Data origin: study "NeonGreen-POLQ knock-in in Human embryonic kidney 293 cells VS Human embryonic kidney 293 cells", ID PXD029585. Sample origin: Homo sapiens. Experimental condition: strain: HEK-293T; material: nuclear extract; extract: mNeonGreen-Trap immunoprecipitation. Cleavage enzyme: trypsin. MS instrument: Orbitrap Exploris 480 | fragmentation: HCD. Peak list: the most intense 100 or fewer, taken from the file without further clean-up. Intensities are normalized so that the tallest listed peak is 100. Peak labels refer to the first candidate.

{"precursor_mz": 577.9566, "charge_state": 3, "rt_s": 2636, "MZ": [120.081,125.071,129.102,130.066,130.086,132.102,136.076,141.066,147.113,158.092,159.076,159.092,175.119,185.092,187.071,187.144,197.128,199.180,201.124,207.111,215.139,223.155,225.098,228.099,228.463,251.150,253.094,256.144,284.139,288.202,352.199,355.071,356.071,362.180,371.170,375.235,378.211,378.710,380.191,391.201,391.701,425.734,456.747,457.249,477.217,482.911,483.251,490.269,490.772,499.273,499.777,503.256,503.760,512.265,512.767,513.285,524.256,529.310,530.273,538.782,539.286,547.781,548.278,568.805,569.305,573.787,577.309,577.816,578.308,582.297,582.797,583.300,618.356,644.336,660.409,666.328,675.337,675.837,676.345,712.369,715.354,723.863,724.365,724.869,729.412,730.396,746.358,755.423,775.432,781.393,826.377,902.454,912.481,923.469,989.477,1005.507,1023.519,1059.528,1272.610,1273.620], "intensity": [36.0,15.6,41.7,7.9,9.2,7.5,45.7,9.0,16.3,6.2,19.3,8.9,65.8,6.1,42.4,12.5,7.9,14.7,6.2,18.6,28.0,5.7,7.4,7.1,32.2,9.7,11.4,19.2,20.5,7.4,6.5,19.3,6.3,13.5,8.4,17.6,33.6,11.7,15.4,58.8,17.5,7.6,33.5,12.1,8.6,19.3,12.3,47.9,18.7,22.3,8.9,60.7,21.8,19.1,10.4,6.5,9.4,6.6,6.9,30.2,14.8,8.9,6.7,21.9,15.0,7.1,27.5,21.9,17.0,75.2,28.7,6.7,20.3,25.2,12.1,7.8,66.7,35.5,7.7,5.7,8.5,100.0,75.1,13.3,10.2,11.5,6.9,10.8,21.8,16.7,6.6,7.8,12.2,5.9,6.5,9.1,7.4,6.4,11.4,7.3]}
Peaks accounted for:
- y1, 175.119
- y4, 524.256
- y7²⁺, 425.734
- y9²⁺, 538.782
- y10²⁺, 582.297
- y11²⁺, 675.337
- y12²⁺, 723.863
- y12³⁺, 482.911
- b2, 187.071
- y1-NH3, 158.092
- y9-NH3, 1059.528
- y9-NH3²⁺, 530.273
- y10-NH3²⁺, 573.787
- y11-H2O²⁺, 666.328
- y12-NH3²⁺, 715.354
- a2, 159.076
- int PWS, 371.170
- W immonium, 159.092
- y9²⁺ M+1, 539.286
- y10²⁺ M+1, 582.797
- y10²⁺ M+2, 583.300
- y11²⁺ M+1, 675.837
- y11²⁺ M+2, 676.345
- y12²⁺ M+1, 724.365
- y12²⁺ M+2, 724.869
Candidates:
  GEVPWSPELGRPHDR (prob. 99%)
Mods: none
Chemical formula: C76H114N24O23
Calculated monoisotopic mass: 1730.8489 Da
Precursor mass error: -0.5 ppm
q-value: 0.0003
From protein: Zinc finger protein 263 (ZNF263, O14978)
Species: Homo sapiens
Measured neutral mass: 1730.848 Da
Order taken from the database: G1-E2, P7-E8, L9-R11, P12-D14